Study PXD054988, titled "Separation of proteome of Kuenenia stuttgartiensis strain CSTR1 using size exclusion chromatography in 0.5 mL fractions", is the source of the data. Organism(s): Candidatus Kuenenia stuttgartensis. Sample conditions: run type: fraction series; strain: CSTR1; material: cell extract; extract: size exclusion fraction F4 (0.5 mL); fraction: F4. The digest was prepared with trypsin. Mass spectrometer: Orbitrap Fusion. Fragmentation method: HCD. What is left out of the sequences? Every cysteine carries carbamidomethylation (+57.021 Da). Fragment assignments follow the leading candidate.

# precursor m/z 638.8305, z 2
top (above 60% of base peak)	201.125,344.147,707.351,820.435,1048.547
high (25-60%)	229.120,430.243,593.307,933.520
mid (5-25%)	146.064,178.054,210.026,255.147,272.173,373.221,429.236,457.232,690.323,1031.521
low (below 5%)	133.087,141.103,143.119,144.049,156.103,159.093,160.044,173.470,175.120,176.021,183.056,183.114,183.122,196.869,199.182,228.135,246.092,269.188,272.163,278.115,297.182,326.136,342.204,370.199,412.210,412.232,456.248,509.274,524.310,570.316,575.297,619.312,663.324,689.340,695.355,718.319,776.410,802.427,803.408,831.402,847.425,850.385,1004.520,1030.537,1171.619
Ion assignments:
mz,ion
175.120,y1+
272.173,y2+
373.221,y3+
430.243,y4+
593.307,y5+
707.351,y6+
820.435,y7+
933.520,y8+
1048.547,y9+
229.120,b2+
344.147,b3+
457.232,b4+
570.316,b5+
847.425,b7+
255.147,y2-NH3+
412.232,y4-H2O+
575.297,y5-H2O+
689.340,y6-H2O+
690.323,y6-NH3+
802.427,y7-H2O+
803.408,y7-NH3+
1030.537,y9-H2O+
1031.521,y9-NH3+
326.136,b3-H2O+
201.125,a2+
429.236,a4+
228.135,internal LN
278.115,internal NY
342.204,internal IDL
456.248,internal DLLN
Peptide: DIDLLNYGTPR
Conf.: confident, 99%
PTMs: none; Chemical formula: C56H89N15O19; Monoisotopic mass: 1275.6459 Da; Error: +0.4 ppm; Cleavages seen: 9 of 10; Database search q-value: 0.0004; Organism: Kuenenia stuttgartiensis